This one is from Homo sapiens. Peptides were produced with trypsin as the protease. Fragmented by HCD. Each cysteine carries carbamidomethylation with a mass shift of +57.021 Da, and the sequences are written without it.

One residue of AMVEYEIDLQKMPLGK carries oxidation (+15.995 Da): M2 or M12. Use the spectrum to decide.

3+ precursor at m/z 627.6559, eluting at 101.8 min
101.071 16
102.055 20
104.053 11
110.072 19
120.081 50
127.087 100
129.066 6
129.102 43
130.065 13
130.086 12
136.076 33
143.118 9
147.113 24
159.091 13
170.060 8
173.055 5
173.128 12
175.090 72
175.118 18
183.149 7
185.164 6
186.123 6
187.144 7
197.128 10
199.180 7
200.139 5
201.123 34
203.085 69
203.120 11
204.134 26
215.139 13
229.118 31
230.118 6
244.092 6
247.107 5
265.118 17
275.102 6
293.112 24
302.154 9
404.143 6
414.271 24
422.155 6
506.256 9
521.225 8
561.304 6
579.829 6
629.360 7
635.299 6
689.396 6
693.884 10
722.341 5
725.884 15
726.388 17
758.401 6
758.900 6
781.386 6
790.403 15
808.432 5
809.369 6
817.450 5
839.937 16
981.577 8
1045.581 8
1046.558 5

Putting the modification on M12 matches b2 at 203.085, y12^2 at 725.884 and y14^2 at 839.937; putting it on M2 does not. The modified residue is M12: AMVEYEIDLQKM(ox)PLGK.

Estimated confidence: 99%
Annotation: Imm-Q = 101.07, Imm-E = 102.06, Imm-M = 104.05, y1-H2O = 129.10, y1-NH3 = 130.09, Imm-Y = 136.08, y1 = 147.11, a2 = 175.09, y2-H2O = 186.12, b2 = 203.09, y2 = 204.13, b3 = 302.15, internal EYE-H2O = 404.14, y4 = 414.27, internal EYE = 422.16, internal VEYE = 521.23, y5 = 561.30, y10^2 = 579.83, y6 = 689.40, y12-CH4SO^2 = 693.88, y12^2 = 725.88, y12^2 iso1 = 726.39, y13-CH4SO^2 = 758.40, y13-CH4SO^2 iso1 = 758.90, y13^2 = 790.40, y7 = 817.45, y14^2 = 839.94, y9-CH4SO = 981.58, y9 = 1045.58